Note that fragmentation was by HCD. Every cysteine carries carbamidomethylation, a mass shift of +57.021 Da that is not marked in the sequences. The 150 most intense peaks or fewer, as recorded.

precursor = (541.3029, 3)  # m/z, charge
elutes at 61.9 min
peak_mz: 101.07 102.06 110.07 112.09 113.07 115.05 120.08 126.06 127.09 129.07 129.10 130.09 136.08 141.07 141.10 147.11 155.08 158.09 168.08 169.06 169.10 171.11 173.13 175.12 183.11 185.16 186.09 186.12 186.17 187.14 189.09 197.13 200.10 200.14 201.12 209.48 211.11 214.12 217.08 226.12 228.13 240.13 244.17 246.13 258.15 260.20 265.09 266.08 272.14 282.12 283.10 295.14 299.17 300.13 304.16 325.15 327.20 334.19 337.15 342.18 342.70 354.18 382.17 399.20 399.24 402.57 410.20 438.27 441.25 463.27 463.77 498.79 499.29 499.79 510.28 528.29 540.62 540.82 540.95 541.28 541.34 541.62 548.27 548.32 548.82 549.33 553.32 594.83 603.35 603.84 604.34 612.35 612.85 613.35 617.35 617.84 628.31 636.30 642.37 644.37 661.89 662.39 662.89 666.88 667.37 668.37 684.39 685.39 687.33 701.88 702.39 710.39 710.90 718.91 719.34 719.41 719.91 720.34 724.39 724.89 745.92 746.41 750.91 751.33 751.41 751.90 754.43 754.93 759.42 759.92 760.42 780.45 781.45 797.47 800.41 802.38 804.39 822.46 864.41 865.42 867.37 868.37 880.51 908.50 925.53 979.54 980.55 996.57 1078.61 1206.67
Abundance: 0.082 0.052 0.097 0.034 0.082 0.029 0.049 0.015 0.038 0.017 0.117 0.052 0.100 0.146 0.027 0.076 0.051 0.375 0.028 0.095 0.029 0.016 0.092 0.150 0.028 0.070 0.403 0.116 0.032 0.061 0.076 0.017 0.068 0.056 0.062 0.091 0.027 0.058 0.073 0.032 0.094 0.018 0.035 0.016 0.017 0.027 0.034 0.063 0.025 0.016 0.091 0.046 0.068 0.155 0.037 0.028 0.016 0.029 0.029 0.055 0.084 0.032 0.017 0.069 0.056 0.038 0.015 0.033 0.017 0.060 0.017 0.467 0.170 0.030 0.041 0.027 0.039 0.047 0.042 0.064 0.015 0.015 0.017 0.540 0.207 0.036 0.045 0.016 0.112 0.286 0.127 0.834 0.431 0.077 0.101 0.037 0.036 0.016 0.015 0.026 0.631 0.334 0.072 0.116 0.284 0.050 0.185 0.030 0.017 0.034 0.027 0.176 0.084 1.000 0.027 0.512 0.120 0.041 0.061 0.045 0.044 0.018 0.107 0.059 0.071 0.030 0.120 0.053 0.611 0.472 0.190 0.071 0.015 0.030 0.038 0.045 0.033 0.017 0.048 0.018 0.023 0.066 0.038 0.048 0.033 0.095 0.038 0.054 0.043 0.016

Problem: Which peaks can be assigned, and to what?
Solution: 175.12 y_1 | 684.39 y_6 | 342.70 y_6^2+ | 797.47 y_7 | 399.24 y_7^2+ | 925.53 y_8 | 463.27 y_8^2+ | 996.57 y_9 | 498.79 y_9^2+ | 548.32 y_10^2+ | 612.35 y_11^2+ | 661.89 y_12^2+ | 718.91 y_13^2+ | 754.43 y_14^2+ | 186.09 b_2 | 300.13 b_3 | 399.20 b_4 | 724.39 b_14^2+ | 667.37 y_6-NH3 | 334.19 y_6-NH3^2+ | 780.45 y_7-NH3 | 908.50 y_8-NH3 | 979.54 y_9-NH3 | 1078.61 y_10-NH3 | 1206.67 y_11-NH3 | 603.84 y_11-NH3^2+ | 710.39 y_13-NH3^2+ | 745.92 y_14-NH3^2+ | 168.08 b_2-H2O | 169.06 b_2-NH3 | 282.12 b_3-H2O | 283.10 b_3-NH3 | 382.17 b_4-NH3 | 158.09 a_2 | 272.14 a_3 | 141.10 int(PA-CO) | 169.10 int(PA) | 171.11 int(VA) | 186.12 int(NV-CO) | 200.10 int(AQ) | 200.14 int(VQ-CO) | 214.12 int(NV) | 228.13 int(VQ) | 299.17 int(QVA) | 327.20 int(VQV) | 342.18 int(NVQ) | 354.18 int(PAQG) | 441.25 int(NVQV) | 510.28 int(PAQGR) | 101.07 Q immonium | 112.09 R-NH3 immonium | 463.77 y_8^2+ isotope | 499.29 y_9^2+ isotope | 499.79 y_9^2+ 2nd isotope | 548.82 y_10^2+ isotope | 549.33 y_10^2+ 2nd isotope | 604.34 y_11-NH3^2+ isotope | 612.85 y_11^2+ isotope | 613.35 y_11^2+ 2nd isotope | 662.39 y_12^2+ isotope | 662.89 y_12^2+ 2nd isotope | 668.37 y_6-NH3 isotope | 685.39 y_6 isotope | 710.90 y_13-NH3^2+ isotope | 719.41 y_13^2+ isotope | 719.91 y_13^2+ 2nd isotope | 724.89 b_14^2+ isotope | 746.41 y_14-NH3^2+ isotope | 754.93 y_14^2+ isotope | 781.45 y_7-NH3 isotope | 980.55 y_9-NH3 isotope

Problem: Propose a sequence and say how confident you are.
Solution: NANVQVAQLPAQGRR (firm, 99%)